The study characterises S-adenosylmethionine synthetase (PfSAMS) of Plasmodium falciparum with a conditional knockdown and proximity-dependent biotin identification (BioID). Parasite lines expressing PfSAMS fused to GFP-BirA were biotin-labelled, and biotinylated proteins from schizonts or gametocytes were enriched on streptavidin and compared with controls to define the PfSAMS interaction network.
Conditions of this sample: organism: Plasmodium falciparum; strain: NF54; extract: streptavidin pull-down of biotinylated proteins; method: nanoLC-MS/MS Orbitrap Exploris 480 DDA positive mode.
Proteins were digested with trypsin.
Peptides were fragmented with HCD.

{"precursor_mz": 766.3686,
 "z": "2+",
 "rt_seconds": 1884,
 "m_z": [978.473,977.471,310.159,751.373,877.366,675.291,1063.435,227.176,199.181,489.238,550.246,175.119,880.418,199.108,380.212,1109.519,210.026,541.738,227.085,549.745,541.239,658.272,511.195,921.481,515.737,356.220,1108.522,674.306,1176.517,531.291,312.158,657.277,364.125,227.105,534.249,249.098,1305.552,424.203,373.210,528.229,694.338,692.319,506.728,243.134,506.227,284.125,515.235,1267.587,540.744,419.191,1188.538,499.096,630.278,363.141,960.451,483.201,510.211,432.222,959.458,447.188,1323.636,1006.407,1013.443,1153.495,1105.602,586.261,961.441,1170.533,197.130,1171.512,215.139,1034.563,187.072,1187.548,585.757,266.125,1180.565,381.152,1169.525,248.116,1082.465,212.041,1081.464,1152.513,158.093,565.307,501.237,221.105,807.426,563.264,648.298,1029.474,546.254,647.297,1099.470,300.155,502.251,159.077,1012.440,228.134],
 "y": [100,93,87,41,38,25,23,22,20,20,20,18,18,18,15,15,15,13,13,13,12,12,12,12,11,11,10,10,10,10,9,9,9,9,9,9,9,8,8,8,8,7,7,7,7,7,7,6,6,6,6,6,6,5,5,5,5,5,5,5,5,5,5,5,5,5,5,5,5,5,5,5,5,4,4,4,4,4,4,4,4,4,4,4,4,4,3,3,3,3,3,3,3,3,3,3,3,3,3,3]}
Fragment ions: 175.119 y1 | 534.249 y4 | 877.366 y7 | 1006.407 y8 | 1063.435 y9 | 1176.517 y10 | 1305.552 y11 | 227.176 b2 | 356.220 b3 | 158.093 y1-NH3 | 199.181 a2
Suggested sequence: LLELGEPMDNMNR 0.99
Modifications: none; Molecular formula: C63H106N18O22S2; Cleavages seen: 7 of 12; Measured neutral mass: 1530.723 Da; Stretches of unproven order: P7-D9, N10-N12